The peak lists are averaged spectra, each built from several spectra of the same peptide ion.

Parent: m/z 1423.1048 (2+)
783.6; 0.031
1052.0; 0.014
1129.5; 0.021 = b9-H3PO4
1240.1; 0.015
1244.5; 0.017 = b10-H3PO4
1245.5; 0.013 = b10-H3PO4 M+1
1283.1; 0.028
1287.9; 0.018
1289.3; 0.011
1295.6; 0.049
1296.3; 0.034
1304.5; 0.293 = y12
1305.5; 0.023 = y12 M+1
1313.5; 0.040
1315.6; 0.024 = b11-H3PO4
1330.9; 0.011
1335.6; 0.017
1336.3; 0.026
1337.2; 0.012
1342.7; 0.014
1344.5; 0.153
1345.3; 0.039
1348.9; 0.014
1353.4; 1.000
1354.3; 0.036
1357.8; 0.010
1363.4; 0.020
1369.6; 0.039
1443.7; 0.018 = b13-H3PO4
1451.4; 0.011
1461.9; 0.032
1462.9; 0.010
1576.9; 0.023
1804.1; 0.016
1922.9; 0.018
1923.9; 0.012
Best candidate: (+42.01)-S(+79.97)DHEMYDNIDAGASQTYPVQAGAIK(+42.01)
Posterior probability: 45%
Also possible: (+42.01)-SDHEMYDNIDAGAS(+79.97)QTYPVQAGAIK(+42.01) (5%); something unlisted (50%)

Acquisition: Biological source: Plasmodium falciparum. Fragmentation technique: CID. Expect fragment mass errors of up to 0.5 m/z.